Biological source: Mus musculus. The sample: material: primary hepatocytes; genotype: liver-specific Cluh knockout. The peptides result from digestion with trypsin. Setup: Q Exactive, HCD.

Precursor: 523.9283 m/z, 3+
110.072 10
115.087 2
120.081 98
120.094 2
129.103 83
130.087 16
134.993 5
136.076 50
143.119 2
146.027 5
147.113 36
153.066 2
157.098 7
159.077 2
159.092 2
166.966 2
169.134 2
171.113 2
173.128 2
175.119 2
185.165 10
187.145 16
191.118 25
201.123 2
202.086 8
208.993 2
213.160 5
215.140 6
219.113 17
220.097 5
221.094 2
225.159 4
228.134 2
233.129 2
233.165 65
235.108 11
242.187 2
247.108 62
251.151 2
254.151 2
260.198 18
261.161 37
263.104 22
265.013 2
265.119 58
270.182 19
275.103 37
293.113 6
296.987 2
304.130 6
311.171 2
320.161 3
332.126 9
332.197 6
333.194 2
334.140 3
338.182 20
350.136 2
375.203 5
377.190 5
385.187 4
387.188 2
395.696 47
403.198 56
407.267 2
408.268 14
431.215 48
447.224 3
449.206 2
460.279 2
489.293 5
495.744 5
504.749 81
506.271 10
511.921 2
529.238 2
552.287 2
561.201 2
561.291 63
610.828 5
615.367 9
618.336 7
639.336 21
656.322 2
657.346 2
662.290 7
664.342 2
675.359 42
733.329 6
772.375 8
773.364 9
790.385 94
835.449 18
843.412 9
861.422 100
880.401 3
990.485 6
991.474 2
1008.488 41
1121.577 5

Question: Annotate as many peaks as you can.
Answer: 147.113 y1, 333.194 y2, 489.293 y3, 618.336 y4, 675.359 y5, 338.182 y5^2, 790.385 y6, 395.696 y6^2, 861.422 y7, 431.215 y7^2, 1008.488 y8, 504.749 y8^2, 1121.577 y9, 561.291 y9^2, 610.828 y10^2, 639.336 y11^2, 293.113 b2, 350.136 b3, 449.206 b4, 129.103 y1-H2O, 130.087 y1-NH3, 657.346 y5-H2O, 772.375 y6-H2O, 773.364 y6-NH3, 843.412 y7-H2O, 990.485 y8-H2O, 991.474 y8-NH3, 495.744 y8-H2O^2, 552.287 y9-H2O^2, 275.103 b2-H2O, 332.126 b3-H2O, 265.119 a2, 157.098 GV internal, 185.165 VI-CO internal, 191.118 FA-CO internal, 213.160 VI internal, 219.113 FA internal, 221.094 YG internal, 233.165 IF-CO internal, 261.161 IF internal, 270.182 GVI internal, 320.161 YGV internal, 332.197 IFA internal, 334.140 FAN(+0.98) internal, 447.224 IFAN(+0.98) internal, 120.081 immonium F, 136.076 immonium Y, 159.092 immonium W

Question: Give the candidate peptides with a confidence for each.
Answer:
1) EYGVIFAN(+0.98)GERWK, 0.99

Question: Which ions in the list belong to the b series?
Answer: b2, b3 and b4.

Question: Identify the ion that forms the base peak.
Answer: m/z 861.422, ion y7, the last 7 residues (ANGERWK), charge 1+.

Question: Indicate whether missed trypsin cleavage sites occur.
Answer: 1, after R11.